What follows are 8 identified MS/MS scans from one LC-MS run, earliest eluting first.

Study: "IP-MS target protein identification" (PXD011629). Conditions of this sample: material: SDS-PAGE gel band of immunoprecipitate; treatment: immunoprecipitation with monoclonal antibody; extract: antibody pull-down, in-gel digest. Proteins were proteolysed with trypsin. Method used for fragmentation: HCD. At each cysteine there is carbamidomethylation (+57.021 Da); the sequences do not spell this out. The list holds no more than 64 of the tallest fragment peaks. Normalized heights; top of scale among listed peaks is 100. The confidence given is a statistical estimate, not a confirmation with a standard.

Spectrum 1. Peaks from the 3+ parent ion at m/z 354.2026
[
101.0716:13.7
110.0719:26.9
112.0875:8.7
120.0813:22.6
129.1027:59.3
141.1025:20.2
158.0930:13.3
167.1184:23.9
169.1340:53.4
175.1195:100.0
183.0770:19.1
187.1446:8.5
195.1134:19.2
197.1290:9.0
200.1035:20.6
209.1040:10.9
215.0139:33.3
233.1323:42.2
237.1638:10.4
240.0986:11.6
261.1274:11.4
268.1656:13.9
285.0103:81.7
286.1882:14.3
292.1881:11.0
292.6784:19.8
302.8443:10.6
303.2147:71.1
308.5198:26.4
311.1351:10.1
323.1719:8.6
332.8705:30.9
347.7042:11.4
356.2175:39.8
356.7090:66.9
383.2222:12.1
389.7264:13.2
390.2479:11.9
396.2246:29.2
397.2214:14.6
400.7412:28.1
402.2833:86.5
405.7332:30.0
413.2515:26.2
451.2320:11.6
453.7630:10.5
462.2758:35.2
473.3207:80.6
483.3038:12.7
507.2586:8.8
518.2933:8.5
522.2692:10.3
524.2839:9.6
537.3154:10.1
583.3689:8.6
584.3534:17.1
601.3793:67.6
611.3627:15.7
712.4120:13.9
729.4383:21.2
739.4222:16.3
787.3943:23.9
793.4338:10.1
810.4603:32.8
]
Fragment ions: y(1) 175.1195, y(2) 303.2147, y(3) 402.2833, y(4) 473.3207, y(4)(2+) 237.1638, y(5) 601.3793, y(6) 729.4383, y(7)(2+) 400.7412, b(2) 261.1274, y(1)-17 158.0930, y(2)-17 286.1882, y(5)-17 584.3534, y(5)-17(2+) 292.6784, y(6)-17 712.4120, y(6)-17(2+) 356.7090, b(2)-64 197.1290, b(3)-64 268.1656, b(4)-64 396.2246, b(5)-64 524.2839, a(2) 233.1323, precursor-64(3+) 332.8705, int AQ 200.1035, Q immonium 101.0716, R-17 immonium 112.0875
Putative peptide: M(ox)LAQQAVKR (firm, 99%)
Mods: oxidation on M1; Formula: C44H81N15O13S; Share of listed intensity explained: 49%; Bond coverage: 7 of 8

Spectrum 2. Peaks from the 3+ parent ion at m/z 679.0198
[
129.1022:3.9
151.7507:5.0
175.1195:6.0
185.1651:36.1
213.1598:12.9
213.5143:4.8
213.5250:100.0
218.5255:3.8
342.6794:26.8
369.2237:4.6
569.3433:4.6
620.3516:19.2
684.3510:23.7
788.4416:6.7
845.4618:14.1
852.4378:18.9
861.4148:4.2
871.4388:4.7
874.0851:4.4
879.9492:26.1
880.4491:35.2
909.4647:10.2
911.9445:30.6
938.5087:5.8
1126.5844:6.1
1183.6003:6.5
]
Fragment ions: y(1) 175.1195, y(3) 369.2237, y(6) 684.3510, y(6)(2+) 342.6794, y(8) 852.4378, y(9) 909.4647, y(18)(2+) 911.9445, b(2) 213.1598, b(5) 569.3433, b(9) 938.5087, b(11) 1126.5844, b(12) 1183.6003, y(6)-64 620.3516, y(8)-64 788.4416, y(9)-64 845.4618, y(18)-64(2+) 879.9492, a(2) 185.1651, y(18)-64(2+) iso1 880.4491
Putative peptide: IVAERPGTNSTGPAPM(ox)APPR (good, 90%)
Mods: oxidation on M16; Formula: C86H143N27O28S; Share of listed intensity explained: 69%; Bond coverage: 8 of 19

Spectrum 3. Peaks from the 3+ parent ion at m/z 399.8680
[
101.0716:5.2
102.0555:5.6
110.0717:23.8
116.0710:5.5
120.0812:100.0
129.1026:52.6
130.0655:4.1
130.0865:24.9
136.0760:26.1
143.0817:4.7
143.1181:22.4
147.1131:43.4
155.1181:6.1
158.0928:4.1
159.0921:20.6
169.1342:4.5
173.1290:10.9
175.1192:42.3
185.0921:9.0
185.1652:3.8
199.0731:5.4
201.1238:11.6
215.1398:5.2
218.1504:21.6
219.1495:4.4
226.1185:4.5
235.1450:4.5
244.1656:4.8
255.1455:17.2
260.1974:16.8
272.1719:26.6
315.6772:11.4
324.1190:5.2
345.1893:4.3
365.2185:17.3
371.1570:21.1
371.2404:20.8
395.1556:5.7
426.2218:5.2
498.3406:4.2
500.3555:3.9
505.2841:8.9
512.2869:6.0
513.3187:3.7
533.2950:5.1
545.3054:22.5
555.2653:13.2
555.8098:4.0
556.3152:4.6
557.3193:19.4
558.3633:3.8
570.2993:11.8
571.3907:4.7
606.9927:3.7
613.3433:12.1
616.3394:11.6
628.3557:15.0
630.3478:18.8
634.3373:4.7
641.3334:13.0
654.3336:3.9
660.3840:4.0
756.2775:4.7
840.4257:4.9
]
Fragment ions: y(1) 147.1131, y(2) 218.1504, y(3) 365.2185, y(4) 512.2869, y(5) 641.3334, y(7) 840.4257, y(1)-18 129.1026, y(1)-17 130.0865, y(2)-17 201.1238, Q immonium 101.0716, E immonium 102.0555, F immonium 120.0812
Putative peptide: NDKAQEFFAK (firm, 99%)
Mods: none; Formula: C54H80N14O17; Share of listed intensity explained: 36%; Bond coverage: 6 of 9

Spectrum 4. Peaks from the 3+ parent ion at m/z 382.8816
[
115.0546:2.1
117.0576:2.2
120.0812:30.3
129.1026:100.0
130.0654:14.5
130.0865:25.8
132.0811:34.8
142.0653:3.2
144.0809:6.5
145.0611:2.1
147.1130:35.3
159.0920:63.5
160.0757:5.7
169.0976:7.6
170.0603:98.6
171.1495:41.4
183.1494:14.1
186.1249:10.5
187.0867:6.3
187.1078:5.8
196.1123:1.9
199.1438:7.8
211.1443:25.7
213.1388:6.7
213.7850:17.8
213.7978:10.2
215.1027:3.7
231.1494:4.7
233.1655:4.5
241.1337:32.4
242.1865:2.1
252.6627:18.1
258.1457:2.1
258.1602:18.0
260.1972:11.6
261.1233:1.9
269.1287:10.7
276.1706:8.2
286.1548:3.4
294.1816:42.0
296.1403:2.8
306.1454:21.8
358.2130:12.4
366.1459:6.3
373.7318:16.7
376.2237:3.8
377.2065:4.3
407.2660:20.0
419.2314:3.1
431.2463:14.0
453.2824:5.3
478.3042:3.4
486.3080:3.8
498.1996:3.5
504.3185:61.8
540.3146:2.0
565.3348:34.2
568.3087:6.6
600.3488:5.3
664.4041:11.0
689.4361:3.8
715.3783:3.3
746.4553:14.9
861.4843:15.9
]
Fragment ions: y(1) 147.1130, y(2) 294.1816, y(3) 407.2660, y(4) 504.3185, y(4)(2+) 252.6627, y(6) 689.4361, y(7) 746.4553, y(7)(2+) 373.7318, y(8) 861.4843, y(8)(2+) 431.2463, b(2) 286.1548, y(1)-18 129.1026, y(1)-17 130.0865, y(2)-18 276.1706, y(4)-18 486.3080, a(2) 258.1602, precursor-17(3+) 377.2065, int PLF 358.2130, F immonium 120.0812, W immonium 159.0920
Putative peptide: WVDGGKPLFK (firm, 99%)
Mods: none; Formula: C56H83N13O13; Share of listed intensity explained: 50%; Bond coverage: 7 of 9

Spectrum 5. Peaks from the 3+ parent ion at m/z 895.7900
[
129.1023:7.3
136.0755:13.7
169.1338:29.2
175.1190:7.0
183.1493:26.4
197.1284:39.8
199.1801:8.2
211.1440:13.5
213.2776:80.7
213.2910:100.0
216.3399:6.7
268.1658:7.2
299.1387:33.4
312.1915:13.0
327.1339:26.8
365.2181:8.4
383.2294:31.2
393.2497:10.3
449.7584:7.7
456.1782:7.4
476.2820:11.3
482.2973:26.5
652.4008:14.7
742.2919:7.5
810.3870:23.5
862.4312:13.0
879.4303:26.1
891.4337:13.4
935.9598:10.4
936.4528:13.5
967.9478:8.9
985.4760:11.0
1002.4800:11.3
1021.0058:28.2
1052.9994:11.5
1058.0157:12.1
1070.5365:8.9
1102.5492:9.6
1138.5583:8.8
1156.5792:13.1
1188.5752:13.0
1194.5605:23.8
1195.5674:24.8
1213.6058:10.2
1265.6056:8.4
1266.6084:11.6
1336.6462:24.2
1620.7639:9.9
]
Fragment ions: y(1) 175.1190, y(4) 476.2820, y(15)(2+) 810.3870, y(18)(2+) 967.9478, y(20)(2+) 1052.9994, y(23)(2+) 1188.5752, b(2) 197.1284, b(5) 482.2973, b(7) 652.4008, y(12)-18 1266.6084, y(20)-64(2+) 1021.0058, y(23)-64(2+) 1156.5792, b(4)-18 393.2497, a(2) 169.1338, int PLT 312.1915, int PLTA 383.2294
Putative peptide: VPLTAVAVM(ox)PAPHTSITM(ox)ASSDSTLR (good, 90%)
Mods: oxidation on M9 and oxidation on M18; Formula: C114H193N31O39S2; Share of listed intensity explained: 33%; Bond coverage: 9 of 25
Further peaks fit a co-eluting peptide: YYEAADTVTQFDNVR [z=2] - b(2) 327.1339, b(3) 456.1782, y(7) 879.4303, y(11) 1265.6056, y(12) 1336.6462

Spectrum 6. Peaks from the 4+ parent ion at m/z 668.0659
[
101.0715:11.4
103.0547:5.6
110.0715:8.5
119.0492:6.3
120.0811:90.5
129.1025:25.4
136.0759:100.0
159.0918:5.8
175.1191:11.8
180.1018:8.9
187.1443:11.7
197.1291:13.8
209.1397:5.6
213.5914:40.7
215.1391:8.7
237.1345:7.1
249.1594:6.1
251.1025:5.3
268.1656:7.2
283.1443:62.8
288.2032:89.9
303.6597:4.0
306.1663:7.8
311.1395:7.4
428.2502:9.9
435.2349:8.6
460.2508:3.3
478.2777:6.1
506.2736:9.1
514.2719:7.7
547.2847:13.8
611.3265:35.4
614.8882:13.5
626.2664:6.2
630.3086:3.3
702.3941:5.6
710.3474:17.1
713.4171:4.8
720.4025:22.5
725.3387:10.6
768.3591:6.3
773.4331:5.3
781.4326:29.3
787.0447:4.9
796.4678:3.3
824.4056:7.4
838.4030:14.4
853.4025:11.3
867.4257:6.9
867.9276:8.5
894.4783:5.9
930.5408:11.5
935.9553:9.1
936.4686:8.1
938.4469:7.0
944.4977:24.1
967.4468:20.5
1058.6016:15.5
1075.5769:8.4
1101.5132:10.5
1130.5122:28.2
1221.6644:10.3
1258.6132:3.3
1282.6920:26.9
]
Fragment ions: y(1) 175.1191, y(2) 288.2032, y(4) 460.2508, y(5) 547.2847, y(6) 710.3474, y(7) 838.4030, y(8) 967.4468, y(9) 1130.5122, y(10) 1258.6132, y(12)(2+) 768.3591, y(14)(2+) 867.4257, y(15)(2+) 935.9553, y(19)(3+) 787.0447, b(2) 311.1395, a(2) 283.1443, int HV-28 209.1397, int HV 237.1345, int YS 251.1025, Q immonium 101.0715, H immonium 110.0715, F immonium 120.0811, Y immonium 136.0759, W immonium 159.0918, y(14)(2+) iso1 867.9276
Putative peptide: FYSSQWHVVNYKYEQYSGDIR (firm, 99%)
Mods: none; Formula: C124H169N31O36; Share of listed intensity explained: 53%; Bond coverage: 13 of 20

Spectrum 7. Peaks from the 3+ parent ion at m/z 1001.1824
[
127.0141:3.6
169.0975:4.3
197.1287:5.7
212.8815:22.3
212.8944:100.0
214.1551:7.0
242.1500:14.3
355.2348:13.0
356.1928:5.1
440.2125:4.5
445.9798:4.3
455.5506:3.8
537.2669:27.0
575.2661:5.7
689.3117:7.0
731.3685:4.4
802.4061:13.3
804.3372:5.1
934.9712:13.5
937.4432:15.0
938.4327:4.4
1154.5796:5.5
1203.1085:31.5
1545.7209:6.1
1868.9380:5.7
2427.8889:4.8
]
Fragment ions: y(5) 575.2661, y(6) 689.3117, y(7) 804.3372, y(13) 1545.7209, y(16) 1868.9380, y(16)(2+) 934.9712, y(21)(2+) 1154.5796, y(22)(2+) 1203.1085, b(2) 242.1500, b(3) 355.2348, a(2) 214.1551, int LQN 356.1928, int PAGVD 440.2125, int PPAGVD 537.2669
Putative peptide: QLLQNPPAGVDPIIWEQAKVDNPDSEK (good, 90%)
Mods: none; Formula: C133H209N35O44; Share of listed intensity explained: 45%; Bond coverage: 9 of 26

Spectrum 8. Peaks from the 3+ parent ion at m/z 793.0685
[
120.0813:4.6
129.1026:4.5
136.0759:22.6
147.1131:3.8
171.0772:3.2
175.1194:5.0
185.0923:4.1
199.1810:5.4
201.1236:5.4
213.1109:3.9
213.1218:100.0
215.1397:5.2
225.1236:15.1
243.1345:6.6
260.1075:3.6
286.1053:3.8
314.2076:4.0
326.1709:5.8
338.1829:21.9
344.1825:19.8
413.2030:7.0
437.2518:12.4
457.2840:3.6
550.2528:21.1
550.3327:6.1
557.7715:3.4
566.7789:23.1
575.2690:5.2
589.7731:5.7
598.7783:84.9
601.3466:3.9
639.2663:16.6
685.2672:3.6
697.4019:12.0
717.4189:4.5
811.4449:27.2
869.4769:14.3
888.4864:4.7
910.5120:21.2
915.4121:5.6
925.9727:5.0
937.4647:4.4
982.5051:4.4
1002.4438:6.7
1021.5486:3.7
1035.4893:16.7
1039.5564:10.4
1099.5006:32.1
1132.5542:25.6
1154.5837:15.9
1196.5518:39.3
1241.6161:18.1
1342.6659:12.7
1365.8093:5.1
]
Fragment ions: y(1) 147.1131, y(5) 639.2663, y(7) 915.4121, y(8) 1002.4438, y(9) 1099.5006, y(9)(2+) 550.2528, y(10) 1196.5518, y(10)(2+) 598.7783, y(19)(2+) 1132.5542, b(6) 717.4189, y(1)-18 129.1026, y(5)-64 575.2690, y(10)-64(2+) 566.7789, y(10)-18(2+) 589.7731, b(4)-18 457.2840, a(2) 199.1810, F immonium 120.0813, Y immonium 136.0759
Putative peptide: ILTFLESTYIPPSYISEM(ox)EK (good, 90%)
Mods: oxidation on M18; Formula: C110H169N21O35S; Share of listed intensity explained: 43%; Bond coverage: 8 of 19